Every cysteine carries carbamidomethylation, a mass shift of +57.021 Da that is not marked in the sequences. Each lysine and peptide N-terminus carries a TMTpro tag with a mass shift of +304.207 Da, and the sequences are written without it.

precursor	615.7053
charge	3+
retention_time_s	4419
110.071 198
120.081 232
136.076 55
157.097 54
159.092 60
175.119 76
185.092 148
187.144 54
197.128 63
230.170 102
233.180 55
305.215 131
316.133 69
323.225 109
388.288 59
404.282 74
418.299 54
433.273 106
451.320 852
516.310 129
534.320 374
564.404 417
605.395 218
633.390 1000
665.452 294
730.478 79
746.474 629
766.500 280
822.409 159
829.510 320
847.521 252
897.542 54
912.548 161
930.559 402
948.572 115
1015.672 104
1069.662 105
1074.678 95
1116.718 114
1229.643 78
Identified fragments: 451.320: y1 +K, 564.404: y2 +L, 665.452: y3 +T, 766.500: y4 +T, 897.542: y5 +M, 433.273: b1 +Q, 534.320: b2 +T, 633.390: b3 +V, 746.474: b4 +I, 847.521: b5 +T, 948.572: b6 +T, 516.310: b2-H2O, 829.510: b5-H2O, 930.559: b6-H2O, 605.395: a3, 305.215: cleaved tag
Best candidate: QTVITTMTTLK 99%
Modified residues: only the fixed ones; Formula: C69[13C]14H147N15[15N]4O24S; Monoisotopic mass: 1844.0938 Da; Cleavages seen: 10 of 10; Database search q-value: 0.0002; From protein: BBSome complex member BBS1 (Bbs1, A6HZ05); Position in protein: 198-208; Organism: Rattus norvegicus; Order taken from the database: none

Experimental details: Species of origin: Rattus norvegicus. Experimental condition: material: hippocampus; time: young adult (8 weeks old at start); tmt mix: ethanol gavage and water gavage rats; fraction: 17. The proteins were cleaved with trypsin. MS used: Q Exactive HF.